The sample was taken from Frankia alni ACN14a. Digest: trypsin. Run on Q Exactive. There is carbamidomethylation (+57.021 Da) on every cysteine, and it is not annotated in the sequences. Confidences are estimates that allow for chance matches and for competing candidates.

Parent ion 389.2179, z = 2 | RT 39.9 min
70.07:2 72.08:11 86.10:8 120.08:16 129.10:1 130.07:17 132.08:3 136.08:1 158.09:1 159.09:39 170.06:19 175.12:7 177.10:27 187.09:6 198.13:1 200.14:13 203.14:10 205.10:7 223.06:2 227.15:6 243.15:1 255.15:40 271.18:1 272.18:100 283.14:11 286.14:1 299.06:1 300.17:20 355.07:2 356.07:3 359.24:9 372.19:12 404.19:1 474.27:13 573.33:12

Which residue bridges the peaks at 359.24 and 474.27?
Observed difference: 115.03. Matching residue: aspartate (D). Residue mass: 115.03.

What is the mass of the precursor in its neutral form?
776.421 Da, the result of (m/z minus 1.00728) times 2.

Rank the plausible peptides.
GFVDALR (very strong)

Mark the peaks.
175.12 y1, 359.24 y3, 474.27 y4, 573.33 y5, 205.10 b2, 158.09 y1-NH3, 271.18 y2-NH3, 187.09 b2-H2O, 177.10 a2, 286.14 int(VDA), 72.08 imm(V), 86.10 imm(L/I), 120.08 imm(F)

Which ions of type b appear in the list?
b2.

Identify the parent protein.
Leucine-binding protein domain-containing protein (FRAAL3467, Q0RK48), residues 345 to 351.

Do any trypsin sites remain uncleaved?
None present.